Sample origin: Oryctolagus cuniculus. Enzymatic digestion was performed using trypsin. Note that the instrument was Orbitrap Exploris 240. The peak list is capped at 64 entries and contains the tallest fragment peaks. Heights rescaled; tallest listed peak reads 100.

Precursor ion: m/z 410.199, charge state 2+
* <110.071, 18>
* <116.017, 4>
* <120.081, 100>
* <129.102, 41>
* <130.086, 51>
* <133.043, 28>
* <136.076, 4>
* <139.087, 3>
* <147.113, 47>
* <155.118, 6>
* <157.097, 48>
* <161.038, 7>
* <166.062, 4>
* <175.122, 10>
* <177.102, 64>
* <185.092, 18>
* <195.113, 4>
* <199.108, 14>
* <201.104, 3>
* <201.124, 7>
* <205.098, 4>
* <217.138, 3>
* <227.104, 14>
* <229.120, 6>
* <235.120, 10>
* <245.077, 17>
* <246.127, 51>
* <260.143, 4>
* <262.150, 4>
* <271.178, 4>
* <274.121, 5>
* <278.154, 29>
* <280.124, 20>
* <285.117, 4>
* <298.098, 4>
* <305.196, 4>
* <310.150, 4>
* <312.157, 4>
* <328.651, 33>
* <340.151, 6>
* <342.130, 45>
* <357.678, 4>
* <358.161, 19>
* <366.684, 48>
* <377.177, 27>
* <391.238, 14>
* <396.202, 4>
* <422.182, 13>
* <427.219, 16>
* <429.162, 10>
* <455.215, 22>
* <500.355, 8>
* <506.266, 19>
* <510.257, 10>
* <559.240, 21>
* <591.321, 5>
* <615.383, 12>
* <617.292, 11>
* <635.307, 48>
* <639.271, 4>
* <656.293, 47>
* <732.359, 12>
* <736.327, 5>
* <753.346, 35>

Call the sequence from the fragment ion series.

In neutral form, the 2+ precursor at m/z 410.199 has a mass of 818.383 Da.

The y series is read from the C-terminus and starts from water plus a proton (19.018):
y1 147.113: +128.095 = K
y2 278.154: +131.041 = M
y3 391.238: +113.084 = L/I
y4 506.266: +115.028 = D
y5 635.307: +129.041 = E
y6 732.359: +97.052 = P
Last y ion to whole peptide (MH+): 87.03 = S

In the b series, reading runs from the N-terminus and begins at a proton (1.007):
b2 185.092: +184.085 = a gap that may be P + S (this step gives no order)
b4 429.162: +244.070 = a gap that may be D + E, or M(+15.99) + P (this step gives no order)
What is left from the last b ion to MH+ less water: 372.22 = an unresolved gap

With a calculated mass of 818.384 Da, SPEDLMK is the matched peptide. The masses do not tell L from I, so that choice is not read from the ladders.

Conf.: confident
Ion assignments: 129.102 [y1-H2O], 130.086 [y1-NH3], 147.113 [y1], 157.097 [a2], 185.092 [b2], 260.143 [y2-H2O], 278.154 [y2], 340.151 [internal EDL-H2O], 342.130 [internal PED], 357.678 [y6-H2O++], 358.161 [internal EDL], 366.684 [y6++], 391.238 [y3], 429.162 [b4], 455.215 [internal PEDL], 506.266 [y4], 617.292 [y5-H2O], 635.307 [y5], 732.359 [y6]
Probably co-isolated: GFC[Carbamidomethyl]LPPHC[Carbamidomethyl]SR/3 at m/z 410.85, with 205.098 [b2], 262.150 [y2], 422.182 [y3], 559.240 [y4], 656.293 [y5], 753.346 [y6]